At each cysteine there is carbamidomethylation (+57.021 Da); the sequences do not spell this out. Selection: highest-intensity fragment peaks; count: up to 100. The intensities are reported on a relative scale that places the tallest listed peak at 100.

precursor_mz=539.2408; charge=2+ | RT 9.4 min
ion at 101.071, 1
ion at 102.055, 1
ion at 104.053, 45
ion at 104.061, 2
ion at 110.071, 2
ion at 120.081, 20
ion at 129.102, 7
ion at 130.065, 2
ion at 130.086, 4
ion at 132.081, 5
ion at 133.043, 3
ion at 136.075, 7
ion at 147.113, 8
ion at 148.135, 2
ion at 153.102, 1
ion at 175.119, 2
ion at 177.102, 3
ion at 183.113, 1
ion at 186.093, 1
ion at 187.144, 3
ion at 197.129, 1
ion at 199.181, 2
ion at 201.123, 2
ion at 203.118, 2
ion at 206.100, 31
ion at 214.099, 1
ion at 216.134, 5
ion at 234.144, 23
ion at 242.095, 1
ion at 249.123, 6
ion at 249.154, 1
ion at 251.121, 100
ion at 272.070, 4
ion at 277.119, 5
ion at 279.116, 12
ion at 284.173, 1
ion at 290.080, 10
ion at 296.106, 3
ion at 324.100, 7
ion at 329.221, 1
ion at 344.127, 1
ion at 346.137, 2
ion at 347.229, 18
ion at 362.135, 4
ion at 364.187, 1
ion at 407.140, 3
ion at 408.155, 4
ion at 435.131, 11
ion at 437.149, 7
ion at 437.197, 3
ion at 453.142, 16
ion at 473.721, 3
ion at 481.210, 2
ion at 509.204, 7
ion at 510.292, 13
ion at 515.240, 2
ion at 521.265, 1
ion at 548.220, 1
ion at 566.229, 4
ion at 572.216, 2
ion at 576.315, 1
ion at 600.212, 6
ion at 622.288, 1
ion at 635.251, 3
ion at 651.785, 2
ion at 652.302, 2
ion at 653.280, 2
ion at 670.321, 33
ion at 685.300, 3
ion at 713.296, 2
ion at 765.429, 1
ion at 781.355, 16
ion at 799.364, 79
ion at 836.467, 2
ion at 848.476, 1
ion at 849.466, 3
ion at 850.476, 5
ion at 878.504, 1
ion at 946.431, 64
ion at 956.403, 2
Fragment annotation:
147.11 → y1+ +K
234.14 → y2+ +S
347.23 → y3+ +L
510.29 → y4+ +Y
670.32 → y5+ +C
799.36 → y6+ +E
946.43 → y7+ +F
473.72 → y7++
279.12 → b2+ +MF
408.16 → b3+ +E
129.10 → y1-H2O+
130.09 → y1-NH3+
216.13 → y2-H2O+
329.22 → y3-H2O+
781.36 → y6-H2O+
251.12 → a2+
183.11 → internal-LS-H2O
201.12 → internal-LS
249.12 → internal-FE-CO
272.07 → internal-EC-H2O
277.12 → internal-FE
290.08 → internal-EC
296.11 → internal-CY-CO
324.10 → internal-CY
364.19 → internal-YLS
435.13 → internal-ECY-H2O
437.15 → internal-FEC
453.14 → internal-ECY
566.23 → internal-ECYL
600.21 → internal-FECY
102.06 → immonium E
104.05 → immonium M
120.08 → immonium F
133.04 → immonium C(cam)
136.08 → immonium Y
Best candidate: MFECYLSK (confidence 0.99)
Calculated monoisotopic mass: 1076.4671 Da
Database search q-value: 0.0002
Measured neutral mass: 1076.467 Da

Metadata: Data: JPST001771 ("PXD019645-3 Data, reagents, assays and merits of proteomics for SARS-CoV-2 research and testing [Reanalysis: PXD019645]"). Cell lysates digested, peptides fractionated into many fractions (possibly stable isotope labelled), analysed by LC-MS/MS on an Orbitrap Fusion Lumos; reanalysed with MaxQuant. Sample details: material: cells. Protease: trypsin. What were the spectra measured on? Orbitrap Fusion Lumos.